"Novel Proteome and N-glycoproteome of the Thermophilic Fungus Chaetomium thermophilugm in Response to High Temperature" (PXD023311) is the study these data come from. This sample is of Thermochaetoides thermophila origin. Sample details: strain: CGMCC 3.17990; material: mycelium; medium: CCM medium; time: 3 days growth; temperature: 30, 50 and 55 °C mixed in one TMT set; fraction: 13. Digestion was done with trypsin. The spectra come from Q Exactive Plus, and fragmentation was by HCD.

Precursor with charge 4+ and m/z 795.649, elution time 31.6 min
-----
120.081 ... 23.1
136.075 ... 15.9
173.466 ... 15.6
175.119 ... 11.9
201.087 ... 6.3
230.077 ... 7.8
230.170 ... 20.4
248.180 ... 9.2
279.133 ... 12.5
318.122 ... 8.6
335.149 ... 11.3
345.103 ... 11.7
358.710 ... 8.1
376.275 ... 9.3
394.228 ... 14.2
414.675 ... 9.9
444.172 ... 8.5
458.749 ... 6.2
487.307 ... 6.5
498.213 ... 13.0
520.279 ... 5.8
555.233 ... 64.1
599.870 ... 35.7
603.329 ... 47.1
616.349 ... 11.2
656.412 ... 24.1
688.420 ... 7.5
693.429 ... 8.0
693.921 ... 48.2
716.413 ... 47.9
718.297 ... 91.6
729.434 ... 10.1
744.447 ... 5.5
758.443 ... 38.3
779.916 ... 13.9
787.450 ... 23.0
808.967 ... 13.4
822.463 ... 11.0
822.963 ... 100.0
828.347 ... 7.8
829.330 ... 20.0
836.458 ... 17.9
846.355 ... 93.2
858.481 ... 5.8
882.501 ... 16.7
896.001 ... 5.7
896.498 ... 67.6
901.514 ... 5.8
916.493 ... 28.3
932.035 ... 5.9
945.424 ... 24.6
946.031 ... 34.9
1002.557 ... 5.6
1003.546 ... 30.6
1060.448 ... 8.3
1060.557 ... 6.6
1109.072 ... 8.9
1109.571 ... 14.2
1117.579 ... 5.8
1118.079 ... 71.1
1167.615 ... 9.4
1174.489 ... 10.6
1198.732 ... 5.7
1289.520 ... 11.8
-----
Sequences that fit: {"[TMT6plex]-TGTGGLAELK[TMT6plex]EEFVDNDVQYGYC[Carbamidomethyl]R": "99%"}
Mods: a TMT 6/10/11-plex tag on the N-terminus, a TMT 6/10/11-plex tag on K10 and carbamidomethylation on C23 | Molecular formula: C133[13C]8H217N33[15N]2O46S | Theoretical neutral mass: 3178.5647 Da | Intensity explained: 79% | Bonds covered: 18 of 23 | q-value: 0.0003 | Protein: Putative actin binding protein (CTHT_0010480, G0S0L9) | Residues: 43-66 | Species: Chaetomium thermophilum | Neutral mass: 3178.567 Da | Stretches of unproven order: T1-G5, L9-K10
Fragment ions: 120.081 is imm F, 136.075 is imm Y, 175.119 is y1, 201.087 is internal AE, 230.077 is internal DN, 230.170 is cleaved tag, 318.122 is y2-NH3, 335.149 is y2, 345.103 is internal DND, 444.172 is internal VDND, 487.307 is internal K[TMT6plex]E, 498.213 is y3, 555.233 is y4, 603.329 is b5, 616.349 is internal K[TMT6plex]EE, 688.420 is a6, 693.921 is b10++, 716.413 is b6, 718.297 is y5, 729.434 is internal ELK[TMT6plex]E, 758.443 is b11++, 787.450 is b7, 822.963 is b12++, 829.330 is y6-NH3, 846.355 is y6, 896.498 is b13++, 916.493 is b8, 945.424 is y7, 946.031 is b14++, 1003.546 is b15++, 1060.448 is y8, 1060.557 is b16++, 1109.072 is b17-H2O++, 1109.571 is b17-NH3++, 1118.079 is b17++, 1167.615 is b18++, 1174.489 is y9, 1289.520 is y10